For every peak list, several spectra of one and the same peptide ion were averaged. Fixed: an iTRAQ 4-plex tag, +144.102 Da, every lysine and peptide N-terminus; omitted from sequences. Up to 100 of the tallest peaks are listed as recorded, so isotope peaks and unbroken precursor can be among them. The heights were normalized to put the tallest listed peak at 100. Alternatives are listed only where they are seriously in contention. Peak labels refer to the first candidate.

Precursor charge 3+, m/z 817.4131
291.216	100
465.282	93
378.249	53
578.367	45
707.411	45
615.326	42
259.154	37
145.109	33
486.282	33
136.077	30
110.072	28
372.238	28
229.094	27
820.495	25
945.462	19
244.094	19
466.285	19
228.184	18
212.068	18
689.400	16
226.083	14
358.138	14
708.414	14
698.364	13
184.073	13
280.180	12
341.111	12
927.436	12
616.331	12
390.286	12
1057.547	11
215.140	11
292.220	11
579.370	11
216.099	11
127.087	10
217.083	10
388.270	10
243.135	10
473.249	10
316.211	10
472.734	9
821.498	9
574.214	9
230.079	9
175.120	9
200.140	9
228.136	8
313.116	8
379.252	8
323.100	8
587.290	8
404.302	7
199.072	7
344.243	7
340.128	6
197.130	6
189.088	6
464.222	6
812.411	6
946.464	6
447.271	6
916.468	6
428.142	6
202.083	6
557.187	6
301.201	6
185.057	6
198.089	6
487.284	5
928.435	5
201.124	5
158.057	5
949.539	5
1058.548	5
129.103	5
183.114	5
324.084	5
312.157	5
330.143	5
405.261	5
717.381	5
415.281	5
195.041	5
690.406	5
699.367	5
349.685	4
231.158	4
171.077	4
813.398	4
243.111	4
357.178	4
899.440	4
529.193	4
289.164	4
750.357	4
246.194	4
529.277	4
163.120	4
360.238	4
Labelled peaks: 291.216 is y(1) | 378.249 is y(2) | 465.282 is y(3) | 578.367 is y(4) | 707.411 is y(5) | 820.495 is y(6) | 949.539 is y(7) | 259.154 is b(1) | 372.238 is b(2) | 486.282 is b(3) | 615.326 is b(4) | 1057.547 is b(8) | 360.238 is y(2)-18 | 447.271 is y(3)-18 | 689.400 is y(5)-18 | 698.364 is b(5)-18 | 812.411 is b(6)-18 | 813.398 is b(6)-17 | 927.436 is b(7)-17 | 231.158 is a(1) | 344.243 is a(2) | 183.114 is int(IS-18) | 189.088 is int(SE-28) | 198.089 is int(TN-18) | 199.072 is int(SE-18) | 200.140 is int(IN-28) | 201.124 is int(IS) | 215.140 is int(EI-28) | 216.099 is int(TN) | 217.083 is int(SE) | 226.083 is int(NE-18) | 228.136 is int(IN) | 229.094 is int(NN) | 243.135 is int(EI) | 244.094 is int(NE) | 330.143 is int(TNN) | 340.128 is int(ENN-18) | 357.178 is int(INE) | 358.138 is int(ENN) | 145.109 is whole tag | 292.220 is y(1)+i | 379.252 is y(2)+i | 466.285 is y(3)+i | 487.284 is b(3)+i | 579.370 is y(4)+i | 616.331 is b(4)+i | 690.406 is y(5)-18+i | 699.367 is b(5)-18+i | 708.414 is y(5)+i | 821.498 is y(6)+i | 928.435 is b(7)-17+i | 1058.548 is b(8)+i
Proposed peptides: {"NINETNNISENNEIEISSK": "almost certain"}
Modifications: only the fixed ones | Chemical formula: C95[13C]6H168N28[15N]2O40 | Calculated mass: 2449.2176 Da | Residues whose order the peaks leave open: T5-I8, S9-N12

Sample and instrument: The sample material stems from Plasmodium falciparum. How were the ions fragmented? By HCD.